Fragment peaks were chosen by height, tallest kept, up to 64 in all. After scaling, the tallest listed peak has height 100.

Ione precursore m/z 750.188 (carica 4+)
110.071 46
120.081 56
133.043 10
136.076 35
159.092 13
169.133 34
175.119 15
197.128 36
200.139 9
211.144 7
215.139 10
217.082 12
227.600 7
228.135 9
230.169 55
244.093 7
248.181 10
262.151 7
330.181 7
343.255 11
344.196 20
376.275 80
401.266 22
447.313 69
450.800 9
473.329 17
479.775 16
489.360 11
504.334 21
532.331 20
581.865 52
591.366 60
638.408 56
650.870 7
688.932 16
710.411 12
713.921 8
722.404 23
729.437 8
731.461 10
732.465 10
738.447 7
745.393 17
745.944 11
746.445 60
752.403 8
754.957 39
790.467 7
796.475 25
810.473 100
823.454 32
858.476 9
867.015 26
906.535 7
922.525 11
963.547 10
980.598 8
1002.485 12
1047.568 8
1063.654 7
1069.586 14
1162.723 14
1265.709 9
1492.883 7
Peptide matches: {"(+229.16)-VK(+229.16)DVYVITDQIPVFVTMSQK(+229.16)": "confident, 99%"}
Elemental formula: C130[13C]12H232N27[15N]3O37S; Monoisotopic mass: 2996.7229 Da; Matched intensity: 66%; Cleavages seen: 16 of 19; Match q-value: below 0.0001; Residues whose order the peaks leave open: V1-D3, P12-V13
Assigned peaks: 810.473 = b(10) 2+, 376.275 = y(1), 746.445 = b(9) 2+, 591.366 = y(3), 120.081 = immonium F, 638.408 = b(7) 2+, 230.169 = tag ion, 581.865 = b(6) 2+, 197.128 = PV internal, 136.076 = immonium Y, 169.133 = PV-CO internal, 823.454 = y(5), 867.015 = b(11) 2+, 722.404 = y(4), 401.266 = b(3) 2+, 504.334 = y(2), 532.331 = b(5) 2+, 344.196 = PVF internal, 688.932 = b(8) 2+, 1069.586 = y(7), 1162.723 = b(6), 217.082 = TD internal, 922.525 = y(6), 215.139 = IT internal, 450.800 = b(4) 2+, 1265.709 = y(9), 244.093 = DQ internal, 211.144 = IP internal, 1063.654 = b(5), 906.535 = b(12)-H2O 2+

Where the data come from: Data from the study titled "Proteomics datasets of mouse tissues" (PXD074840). Biological source: Mus musculus. Experimental condition: strain: C57BL/6N; sex: male and female mixed in TMT set. The digest was prepared with trypsin. Measured on Orbitrap Exploris 240 (HCD).